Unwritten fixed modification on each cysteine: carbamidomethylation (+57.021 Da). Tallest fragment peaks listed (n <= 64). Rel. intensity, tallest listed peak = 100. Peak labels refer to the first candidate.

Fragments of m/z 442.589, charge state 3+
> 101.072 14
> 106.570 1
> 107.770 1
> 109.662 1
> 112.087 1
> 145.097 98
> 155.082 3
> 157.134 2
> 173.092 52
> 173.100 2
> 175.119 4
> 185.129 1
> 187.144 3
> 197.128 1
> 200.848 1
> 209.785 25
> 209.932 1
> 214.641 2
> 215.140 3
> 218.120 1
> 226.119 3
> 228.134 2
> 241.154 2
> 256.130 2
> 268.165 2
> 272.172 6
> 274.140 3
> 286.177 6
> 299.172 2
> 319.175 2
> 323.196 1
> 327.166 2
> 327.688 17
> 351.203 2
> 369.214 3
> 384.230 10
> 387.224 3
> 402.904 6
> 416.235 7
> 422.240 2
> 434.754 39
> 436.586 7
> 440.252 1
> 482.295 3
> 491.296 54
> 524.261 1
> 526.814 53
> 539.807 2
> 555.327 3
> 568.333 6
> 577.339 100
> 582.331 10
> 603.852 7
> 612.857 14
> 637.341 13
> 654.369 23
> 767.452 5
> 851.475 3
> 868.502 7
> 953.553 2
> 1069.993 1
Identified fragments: 175.119 is y1; 272.172 is y2; 214.641 is y3^2+; 654.369 is y5; 327.688 is y5^2+; 767.452 is y6; 384.230 is y6^2+; 868.502 is y7; 434.754 is y7^2+; 491.296 is y8^2+; 526.814 is y9^2+; 577.339 is y10^2+; 612.857 is y11^2+; 173.092 is b2; 274.140 is b3; 637.341 is y5-17; 319.175 is y5-17^2+; 851.475 is y7-17; 482.295 is y8-18^2+; 568.333 is y10-18^2+; 603.852 is y11-18^2+; 155.082 is b2-18; 256.130 is b3-18; 327.166 is b4-18; 440.252 is b5-18; 145.097 is a2; 436.586 is precursor-18^3+; 157.134 is int. AL-28; 185.129 is int. AL; 187.144 is int. LT-28; 197.128 is int. LT-18; 215.140 is int. LT; 268.165 is int. TAL-18; 286.177 is int. TAL; 387.224 is int. TALT; 112.087 is imm R-17
Sequence: TATALTLPERPR
Chance of being right: 99%
Alternatives: -
Chemical formula: C57H100N18O18
Bonds covered: 10 of 11
Stretches of unproven order: P8-E9

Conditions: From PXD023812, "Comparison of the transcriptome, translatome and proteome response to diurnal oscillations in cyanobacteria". The sample originates from Synechocystis sp. PCC 6803 substr. GT-I. Conditions of this sample: strain: PCC 6803 substrain GT-I; material: cells; medium: BG-11; setting: turbidostat photobioreactor, artificial day-night light regime, 7% CO2. Proteins were cut into peptides with trypsin. Acquisition: HCD on Q Exactive HF.